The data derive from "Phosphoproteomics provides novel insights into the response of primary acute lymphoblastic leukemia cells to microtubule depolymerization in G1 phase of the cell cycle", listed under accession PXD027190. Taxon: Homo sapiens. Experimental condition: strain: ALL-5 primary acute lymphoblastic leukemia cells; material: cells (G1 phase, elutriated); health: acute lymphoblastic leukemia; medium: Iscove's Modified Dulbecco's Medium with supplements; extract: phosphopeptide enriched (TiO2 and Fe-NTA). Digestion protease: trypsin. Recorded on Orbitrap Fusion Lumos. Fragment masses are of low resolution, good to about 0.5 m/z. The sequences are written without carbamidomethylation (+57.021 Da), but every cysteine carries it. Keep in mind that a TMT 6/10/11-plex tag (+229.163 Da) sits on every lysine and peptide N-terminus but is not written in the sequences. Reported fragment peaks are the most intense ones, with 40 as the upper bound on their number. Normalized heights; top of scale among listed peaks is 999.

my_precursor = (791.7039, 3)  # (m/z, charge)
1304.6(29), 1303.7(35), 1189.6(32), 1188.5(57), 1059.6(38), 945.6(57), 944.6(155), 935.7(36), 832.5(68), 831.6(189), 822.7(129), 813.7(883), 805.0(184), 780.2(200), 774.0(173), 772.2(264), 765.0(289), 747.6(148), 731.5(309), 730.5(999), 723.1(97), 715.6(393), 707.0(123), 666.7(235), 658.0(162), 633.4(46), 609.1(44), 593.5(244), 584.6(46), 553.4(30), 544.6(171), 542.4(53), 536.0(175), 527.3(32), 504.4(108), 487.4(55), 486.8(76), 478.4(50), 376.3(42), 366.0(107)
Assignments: y4(2+) 366.0, y1 376.3, b6(2+) 478.4, b7-98(2+) 486.8, y2 504.4, b7(2+) 536.0, b3-98 542.4, b8-98(2+) 544.6, b2 553.4, b8(2+) 593.5, b9-98(2+) 609.1, y3 633.4, b9(2+) 658.0, b10-98(2+) 666.7, b10(2+) 715.6, b11-98(2+) 723.1, y4 730.5, y4+i 731.5, b11(2+) 772.2, b12(2+) 822.7, y5 831.6, y5+i 832.5, b14(2+) 935.7, y6 944.6, y6+i 945.6, y7 1059.6, y9 1303.7, y9+i 1304.6
Best candidate: S[Phospho]RSSNNDDEDLTPEQK
Estimated confidence: possible
Other candidates: SRS[Phospho]SNNDDEDLTPEQK, unlikely; SRSS[Phospho]NNDDEDLTPEQK, unlikely
These differ only in where the modification sits.
Observed mass: 2372.090 Da